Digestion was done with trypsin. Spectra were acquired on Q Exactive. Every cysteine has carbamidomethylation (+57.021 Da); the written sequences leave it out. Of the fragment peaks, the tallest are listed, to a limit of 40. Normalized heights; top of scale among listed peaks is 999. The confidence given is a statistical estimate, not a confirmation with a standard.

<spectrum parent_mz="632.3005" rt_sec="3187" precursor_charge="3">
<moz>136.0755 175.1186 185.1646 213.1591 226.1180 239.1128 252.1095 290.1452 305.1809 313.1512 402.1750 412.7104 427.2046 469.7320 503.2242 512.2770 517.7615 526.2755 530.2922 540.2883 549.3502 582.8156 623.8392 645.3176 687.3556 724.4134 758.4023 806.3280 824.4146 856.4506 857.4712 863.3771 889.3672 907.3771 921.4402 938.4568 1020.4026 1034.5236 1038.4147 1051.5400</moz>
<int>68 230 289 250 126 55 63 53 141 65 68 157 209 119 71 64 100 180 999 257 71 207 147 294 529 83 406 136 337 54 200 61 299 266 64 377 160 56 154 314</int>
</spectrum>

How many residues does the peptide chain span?
Residues: 17.

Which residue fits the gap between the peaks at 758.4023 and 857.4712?
The distance between the peaks is 99.0689, which fits the residue mass of valine (V), 99.0684.

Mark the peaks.
136.0755 is Imm-Y; 226.1180 is int(PQ); 239.1128 is int(TH); 305.1809 is y3; 313.1512 is int(PQS); 402.1750 is b3; 503.2242 is b4; 512.2770 is y5-H2O; 530.2922 is y5; 645.3176 is y6; 758.4023 is y7; 806.3280 is b7; 857.4712 is y8; 889.3672 is b8-H2O; 907.3771 is b8; 1020.4026 is b9-H2O; 1038.4147 is b9

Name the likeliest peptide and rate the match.
YTHTSTDTMVIDPQSAK
Confidence in the match: 0.99
Apparently also in the isolation window: VLLNHFIHDR (2+), giving 175.1186 is y1; 213.1591 is b2; 290.1452 is y2; 427.2046 is y3; 540.2883 is y4; 687.3556 is y5; 724.4134 is b6; 824.4146 is y6; 938.4568 is y7; 1051.5400 is y8